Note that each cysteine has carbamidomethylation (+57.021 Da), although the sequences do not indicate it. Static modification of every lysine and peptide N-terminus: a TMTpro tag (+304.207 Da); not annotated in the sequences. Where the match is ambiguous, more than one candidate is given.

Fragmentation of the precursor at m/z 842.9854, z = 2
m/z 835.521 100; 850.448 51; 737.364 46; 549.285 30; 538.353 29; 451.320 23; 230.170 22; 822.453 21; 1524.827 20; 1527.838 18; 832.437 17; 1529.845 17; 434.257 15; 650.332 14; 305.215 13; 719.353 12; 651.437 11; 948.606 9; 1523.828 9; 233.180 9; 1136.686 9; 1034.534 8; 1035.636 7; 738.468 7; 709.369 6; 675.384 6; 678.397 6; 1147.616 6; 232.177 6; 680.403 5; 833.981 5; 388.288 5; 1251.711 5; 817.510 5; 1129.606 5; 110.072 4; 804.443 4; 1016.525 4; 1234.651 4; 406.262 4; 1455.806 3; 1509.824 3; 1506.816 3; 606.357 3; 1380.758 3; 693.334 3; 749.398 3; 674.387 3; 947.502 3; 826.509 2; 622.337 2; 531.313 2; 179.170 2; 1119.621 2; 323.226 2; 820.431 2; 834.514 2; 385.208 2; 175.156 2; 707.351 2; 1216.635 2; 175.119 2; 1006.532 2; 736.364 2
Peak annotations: [(451.320, "y1"), (538.353, "y2"), (651.437, "y3"), (738.468, "y4"), (835.521, "y5"), (948.606, "y6"), (1035.636, "y7"), (1136.686, "y8"), (1251.711, "y9"), (434.257, "b1"), (549.285, "b2"), (650.332, "b3"), (737.364, "b4"), (850.448, "b5"), (947.502, "b6"), (1034.534, "b7"), (1147.616, "b8"), (1234.651, "b9"), (817.510, "y5-H2O"), (719.353, "b4-H2O"), (832.437, "b5-H2O"), (1016.525, "b7-H2O"), (1129.606, "b8-H2O"), (1216.635, "b9-H2O"), (406.262, "a1"), (622.337, "a3"), (709.369, "a4"), (822.453, "a5"), (1006.532, "a7"), (1119.621, "a8"), (833.981, "parent-H2O++"), (385.208, "internal SLPS"), (305.215, "tag ion")]
Ranking: {"EDTSLPSLSK": "secure"}
Modifications: only the fixed ones
Formula: C61[13C]14H127N13[15N]4O25
Theoretical neutral mass: 1683.9540 Da
Precursor error: +1.3 ppm
Protein match: Rho GTPase-activating protein 35 (ARHGAP35, Q9NRY4)
Position in protein: 998-1007
Taxon: Homo sapiens
Measured neutral mass: 1683.956 Da
Stretches of unproven order: none

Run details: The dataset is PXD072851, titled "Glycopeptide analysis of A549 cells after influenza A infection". Sample details: organism: Homo sapiens; influenza A virus; strain: A549; material: cells; fraction: F14. The digest was prepared with trypsin. Fragmentation mode: HCD.